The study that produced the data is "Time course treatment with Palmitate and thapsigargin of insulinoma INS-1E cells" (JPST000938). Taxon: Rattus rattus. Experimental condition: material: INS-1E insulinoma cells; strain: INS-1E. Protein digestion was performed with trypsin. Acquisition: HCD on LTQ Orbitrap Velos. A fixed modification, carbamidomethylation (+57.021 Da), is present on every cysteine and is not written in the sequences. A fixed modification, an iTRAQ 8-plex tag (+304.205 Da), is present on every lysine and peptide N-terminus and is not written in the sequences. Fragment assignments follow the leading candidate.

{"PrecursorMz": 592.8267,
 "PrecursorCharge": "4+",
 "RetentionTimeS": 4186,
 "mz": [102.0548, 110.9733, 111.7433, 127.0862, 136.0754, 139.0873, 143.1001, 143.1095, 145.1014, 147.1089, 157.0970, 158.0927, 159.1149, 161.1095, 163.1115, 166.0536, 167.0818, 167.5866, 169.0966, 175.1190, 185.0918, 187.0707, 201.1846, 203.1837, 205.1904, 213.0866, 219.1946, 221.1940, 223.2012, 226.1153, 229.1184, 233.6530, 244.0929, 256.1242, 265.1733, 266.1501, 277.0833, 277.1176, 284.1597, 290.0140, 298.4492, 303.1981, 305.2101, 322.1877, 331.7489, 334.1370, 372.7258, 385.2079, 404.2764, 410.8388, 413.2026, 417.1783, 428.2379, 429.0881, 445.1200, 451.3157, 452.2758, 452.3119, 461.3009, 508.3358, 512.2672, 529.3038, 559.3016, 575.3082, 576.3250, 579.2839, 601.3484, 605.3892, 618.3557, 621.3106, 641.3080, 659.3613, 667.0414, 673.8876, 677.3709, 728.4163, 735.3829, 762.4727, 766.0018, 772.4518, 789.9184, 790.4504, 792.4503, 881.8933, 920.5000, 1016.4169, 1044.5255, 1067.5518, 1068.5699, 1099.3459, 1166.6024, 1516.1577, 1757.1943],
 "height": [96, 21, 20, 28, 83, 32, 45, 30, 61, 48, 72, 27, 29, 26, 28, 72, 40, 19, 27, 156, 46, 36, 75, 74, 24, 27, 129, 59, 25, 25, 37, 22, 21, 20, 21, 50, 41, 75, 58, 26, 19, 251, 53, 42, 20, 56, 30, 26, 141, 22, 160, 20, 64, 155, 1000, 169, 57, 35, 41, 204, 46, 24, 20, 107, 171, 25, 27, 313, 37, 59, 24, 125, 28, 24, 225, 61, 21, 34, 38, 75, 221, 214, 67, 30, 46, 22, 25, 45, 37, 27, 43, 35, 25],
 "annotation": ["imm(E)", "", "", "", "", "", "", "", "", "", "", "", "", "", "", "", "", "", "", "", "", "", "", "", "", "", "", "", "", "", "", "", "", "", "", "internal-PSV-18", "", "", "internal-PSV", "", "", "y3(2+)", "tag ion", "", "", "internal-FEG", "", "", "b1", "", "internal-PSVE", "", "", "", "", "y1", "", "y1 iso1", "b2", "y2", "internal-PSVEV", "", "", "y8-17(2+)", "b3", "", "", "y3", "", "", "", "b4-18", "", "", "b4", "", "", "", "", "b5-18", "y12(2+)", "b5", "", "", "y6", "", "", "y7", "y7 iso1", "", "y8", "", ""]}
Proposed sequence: VGDTIPSVEVFEGEPGK (0.99)
Molecular formula: C92[13C]14H170N24[15N]2O34
Error: -0.3 ppm
Matched intensity: 44%
Backbone bonds with an ion: 11 of 16
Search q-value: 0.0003
Neutral mass: 2367.278 Da
Residues whose order the peaks leave open: P6-E9, E12-E14